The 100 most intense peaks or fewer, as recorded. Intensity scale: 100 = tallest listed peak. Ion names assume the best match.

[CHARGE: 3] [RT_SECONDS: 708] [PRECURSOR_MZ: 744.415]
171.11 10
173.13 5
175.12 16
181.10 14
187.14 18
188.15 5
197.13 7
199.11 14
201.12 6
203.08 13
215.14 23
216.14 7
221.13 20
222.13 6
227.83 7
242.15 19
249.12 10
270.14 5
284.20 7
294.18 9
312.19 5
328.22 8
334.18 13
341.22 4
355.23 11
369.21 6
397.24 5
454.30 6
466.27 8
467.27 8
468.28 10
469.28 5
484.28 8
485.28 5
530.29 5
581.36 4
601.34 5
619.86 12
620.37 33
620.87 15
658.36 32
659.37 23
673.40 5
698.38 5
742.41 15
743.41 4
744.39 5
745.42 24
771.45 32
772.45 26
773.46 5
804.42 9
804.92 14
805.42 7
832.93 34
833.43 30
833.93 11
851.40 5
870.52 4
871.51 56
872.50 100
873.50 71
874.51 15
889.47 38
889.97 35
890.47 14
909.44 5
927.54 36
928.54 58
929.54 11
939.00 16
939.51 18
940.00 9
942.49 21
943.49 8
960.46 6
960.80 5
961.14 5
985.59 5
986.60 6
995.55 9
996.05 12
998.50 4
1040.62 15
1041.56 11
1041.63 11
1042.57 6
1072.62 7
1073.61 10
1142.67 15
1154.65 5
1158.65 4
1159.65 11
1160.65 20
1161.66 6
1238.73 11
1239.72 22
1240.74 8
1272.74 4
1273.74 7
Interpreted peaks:
175.12: y1 +R
673.40: y6
804.42: y15^2
832.93: y16^2 +G
889.47: y17^2 +I
939.00: y18^2 +V
995.55: y19^2 +L
242.15: b3 +AAV
355.23: b4 +L
454.30: b5 +V
804.92: y15^2+i
805.42: y15^2+2i
833.43: y16^2+i
833.93: y16^2+2i
889.97: y17^2+i
890.47: y17^2+2i
939.51: y18^2+i
940.00: y18^2+2i
996.05: y19^2+i
Call: AAVLVIGPDRGFAGAYSANLIR, probability 0.90
Monoisotopic mass: 2230.2222 Da
Backbone bonds with an ion: 7 of 21
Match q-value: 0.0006
Precursor neutral mass: 2230.223 Da

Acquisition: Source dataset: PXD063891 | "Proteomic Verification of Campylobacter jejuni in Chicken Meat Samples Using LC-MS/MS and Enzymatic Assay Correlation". Bacterial colonies isolated from retail chicken meat, screened with a chromogenic hippuricase assay for Campylobacter jejuni, were analysed by shotgun proteomics to verify species identity. Isolates with both positive and negative enzymatic results were included. Sample conditions: material: bacterial colonies isolated from retail chicken meat; medium: selective agar, microaerobic, 37 °C; extract: whole-cell lysate, in-gel trypsin digest. The proteins were cleaved with trypsin. Spectrometer: Orbitrap Exploris 240.